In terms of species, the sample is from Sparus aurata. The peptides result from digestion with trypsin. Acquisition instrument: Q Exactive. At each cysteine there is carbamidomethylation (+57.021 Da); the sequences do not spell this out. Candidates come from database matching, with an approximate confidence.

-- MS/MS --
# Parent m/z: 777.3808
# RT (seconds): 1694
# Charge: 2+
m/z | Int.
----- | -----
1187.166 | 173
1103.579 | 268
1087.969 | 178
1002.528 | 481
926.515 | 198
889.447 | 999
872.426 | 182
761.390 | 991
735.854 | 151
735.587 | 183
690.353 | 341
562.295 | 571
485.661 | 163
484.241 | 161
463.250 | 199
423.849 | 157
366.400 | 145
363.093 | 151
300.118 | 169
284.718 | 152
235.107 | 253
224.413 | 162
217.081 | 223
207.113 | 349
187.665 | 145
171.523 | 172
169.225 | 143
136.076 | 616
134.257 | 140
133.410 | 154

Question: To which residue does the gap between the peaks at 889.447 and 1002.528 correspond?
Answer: Between the peaks lies a gap of 113.081, matching leucine or isoleucine (L/I), for which the residue mass is 113.084.

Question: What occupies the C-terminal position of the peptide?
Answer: The residue is arginine (R).

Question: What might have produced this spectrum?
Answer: YASETLQAQSQTAR [0.99]

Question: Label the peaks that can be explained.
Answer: 136.076 immonium Y | 207.113 a(2) | 217.081 int SE | 235.107 b(2) | 562.295 y(5) | 690.353 y(6) | 761.390 y(7) | 872.426 y(8)-NH3 | 889.447 y(8) | 1002.528 y(9) | 1103.579 y(10)

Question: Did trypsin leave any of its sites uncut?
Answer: Count: 0.

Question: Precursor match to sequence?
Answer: The mass error is -0.7 ppm, as the calculated m/z is 777.3814.

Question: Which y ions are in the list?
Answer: y5, y6, y7, y8, y9 and y10.

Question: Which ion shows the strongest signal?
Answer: Ion y(8) is the peak at m/z 889.447: the last 8 residues (QAQSQTAR), charge 1+.